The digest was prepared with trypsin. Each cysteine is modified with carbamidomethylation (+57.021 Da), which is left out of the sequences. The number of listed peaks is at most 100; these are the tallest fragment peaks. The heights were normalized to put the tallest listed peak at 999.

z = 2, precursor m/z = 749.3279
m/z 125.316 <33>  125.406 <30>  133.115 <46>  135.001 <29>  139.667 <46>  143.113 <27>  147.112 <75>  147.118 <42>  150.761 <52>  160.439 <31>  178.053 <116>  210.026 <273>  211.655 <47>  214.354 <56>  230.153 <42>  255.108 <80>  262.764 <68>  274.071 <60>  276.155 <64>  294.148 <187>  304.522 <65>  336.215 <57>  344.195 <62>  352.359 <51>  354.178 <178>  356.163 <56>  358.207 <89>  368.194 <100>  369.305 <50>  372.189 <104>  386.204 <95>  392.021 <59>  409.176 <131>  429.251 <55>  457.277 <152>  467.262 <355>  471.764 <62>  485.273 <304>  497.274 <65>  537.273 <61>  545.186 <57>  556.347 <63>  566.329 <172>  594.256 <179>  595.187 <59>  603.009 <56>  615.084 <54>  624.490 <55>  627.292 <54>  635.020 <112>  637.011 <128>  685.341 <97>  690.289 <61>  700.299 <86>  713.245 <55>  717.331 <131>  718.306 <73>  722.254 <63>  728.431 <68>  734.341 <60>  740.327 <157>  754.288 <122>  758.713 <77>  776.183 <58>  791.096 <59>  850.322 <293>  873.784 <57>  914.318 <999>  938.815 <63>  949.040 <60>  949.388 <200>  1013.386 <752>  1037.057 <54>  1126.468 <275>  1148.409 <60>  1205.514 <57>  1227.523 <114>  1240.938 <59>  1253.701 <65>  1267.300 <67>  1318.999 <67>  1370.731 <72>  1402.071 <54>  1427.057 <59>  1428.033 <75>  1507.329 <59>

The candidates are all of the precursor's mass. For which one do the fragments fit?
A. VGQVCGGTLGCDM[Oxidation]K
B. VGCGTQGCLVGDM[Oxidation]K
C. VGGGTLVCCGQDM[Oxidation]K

The answer is C. A count of matched b and y ions gives 3 for A, 3 for B and 11 for C.

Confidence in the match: 99%
Ions assigned:
147.11 → y1
294.15 → y2
409.18 → y3
594.26 → y5
754.29 → y6
914.32 → y7
1013.39 → y8
1126.47 → y9
1227.52 → y10
372.19 → b5
485.27 → b6
690.29 → y6-64
850.32 → y7-64
949.39 → y8-64
354.18 → b5-18
467.26 → b6-18
566.33 → b7-18
344.20 → a5
457.28 → a6
717.33 → prec-64^2
740.33 → prec-18^2